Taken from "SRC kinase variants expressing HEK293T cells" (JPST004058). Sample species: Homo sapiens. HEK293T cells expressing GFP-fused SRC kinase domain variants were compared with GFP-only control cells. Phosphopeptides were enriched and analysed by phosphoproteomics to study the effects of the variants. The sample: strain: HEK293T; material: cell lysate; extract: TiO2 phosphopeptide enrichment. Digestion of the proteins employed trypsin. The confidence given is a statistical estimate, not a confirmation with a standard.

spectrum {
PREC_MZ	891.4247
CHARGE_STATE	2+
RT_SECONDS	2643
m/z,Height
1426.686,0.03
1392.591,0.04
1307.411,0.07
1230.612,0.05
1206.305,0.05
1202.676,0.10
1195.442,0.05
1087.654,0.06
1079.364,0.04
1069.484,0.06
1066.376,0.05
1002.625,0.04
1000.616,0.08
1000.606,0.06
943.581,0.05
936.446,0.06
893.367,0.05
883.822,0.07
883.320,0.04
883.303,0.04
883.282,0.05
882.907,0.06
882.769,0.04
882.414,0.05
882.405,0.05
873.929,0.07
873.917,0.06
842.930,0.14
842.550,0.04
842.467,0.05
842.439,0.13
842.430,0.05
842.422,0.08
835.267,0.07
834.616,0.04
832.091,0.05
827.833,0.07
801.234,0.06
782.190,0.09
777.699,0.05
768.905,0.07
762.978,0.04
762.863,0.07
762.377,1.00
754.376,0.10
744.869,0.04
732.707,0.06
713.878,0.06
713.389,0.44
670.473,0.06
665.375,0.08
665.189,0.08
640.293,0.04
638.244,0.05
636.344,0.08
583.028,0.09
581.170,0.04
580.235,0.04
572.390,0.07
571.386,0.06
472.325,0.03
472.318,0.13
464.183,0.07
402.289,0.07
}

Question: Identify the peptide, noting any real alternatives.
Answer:
  EEPGS[Phospho]DSGTTAVVALIR: very strong, 99%

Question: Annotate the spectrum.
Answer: 472.325 y4, 571.386 y5, 670.473 y6, 842.550 y8, 943.581 y9, 1000.616 y10, 1087.654 y11, 1202.676 y12, 1426.686 y14, 762.377 y15++, 636.344 y13-H3PO4++, 713.389 y15-H3PO4++, 842.430 prec-H3PO4++, 882.414 prec-H2O++, 882.907 prec-NH3++